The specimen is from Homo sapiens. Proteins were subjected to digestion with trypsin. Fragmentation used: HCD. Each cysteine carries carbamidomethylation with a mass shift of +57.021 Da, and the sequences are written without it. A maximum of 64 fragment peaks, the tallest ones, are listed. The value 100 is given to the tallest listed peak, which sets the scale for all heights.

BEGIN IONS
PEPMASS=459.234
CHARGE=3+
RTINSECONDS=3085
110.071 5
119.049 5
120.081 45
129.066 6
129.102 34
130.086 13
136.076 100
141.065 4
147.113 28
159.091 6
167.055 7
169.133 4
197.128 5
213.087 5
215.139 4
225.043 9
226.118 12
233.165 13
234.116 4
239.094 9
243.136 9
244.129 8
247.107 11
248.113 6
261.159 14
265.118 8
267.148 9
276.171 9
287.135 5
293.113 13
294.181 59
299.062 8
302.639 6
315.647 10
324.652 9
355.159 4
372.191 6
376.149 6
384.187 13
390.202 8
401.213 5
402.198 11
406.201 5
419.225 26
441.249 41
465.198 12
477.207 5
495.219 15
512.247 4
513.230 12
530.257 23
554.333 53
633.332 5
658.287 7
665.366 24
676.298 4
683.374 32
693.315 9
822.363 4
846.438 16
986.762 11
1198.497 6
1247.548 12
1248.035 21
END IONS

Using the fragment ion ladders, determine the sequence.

Taking the precursor at m/z 459.234 with its charge of 3+, we get a neutral mass of 1374.680 Da.

Reading from the C-terminal end, the y series starts at water plus a proton (19.018):
y1 147.113: +128.095 = K
y2 294.181: +147.068 = F
y3 441.249: +147.068 = F
y4 554.333: +113.084 = L/I
y5 683.374: +129.041 = E
y6 846.438: +163.064 = Y
Interval from the last y ion to the full peptide (MH+): 529.25 = a gap, left open

Take a proton (1.007) as the start and read the b series from the N-terminus:
b2 244.129: +243.122 = a gap that could be D + K, or R + S
b4 402.198: +158.069 = a gap that could be A + S, or G + T
b5 530.257: +128.059 = Q
b6 693.315: +163.058 = Y
b7 822.363: +129.048 = E

So far the sequence reads <243.122><158.069>QYELFFK, with masses in place of the unread parts. Read L as L or I.

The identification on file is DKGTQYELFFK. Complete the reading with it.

243.122: DK, 243.122 by calculation
158.069: GT, 158.069 by calculation
Calculated mass 1374.682 Da; observed 1374.680 Da.

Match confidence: confident
Fragment assignments: {"147.113": "y1", "294.181": "y2", "441.249": "y3", "554.333": "y4", "683.374": "y5", "846.438": "y6", "244.129": "b2", "402.198": "b4", "530.257": "b5", "693.315": "b6", "822.363": "b7", "129.102": "y1-H2O", "130.086": "y1-NH3", "276.171": "y2-H2O", "665.366": "y5-H2O", "226.118": "b2-H2O", "384.187": "b4-H2O", "512.247": "b5-H2O", "513.230": "b5-NH3", "676.298": "b6-NH3", "233.165": "LF-CO internal", "261.159": "LF internal", "265.118": "YE-CO internal", "287.135": "GTQ internal", "293.113": "YE internal", "372.191": "ELF-H2O internal", "390.202": "ELF internal", "120.081": "immonium F", "136.076": "immonium Y"}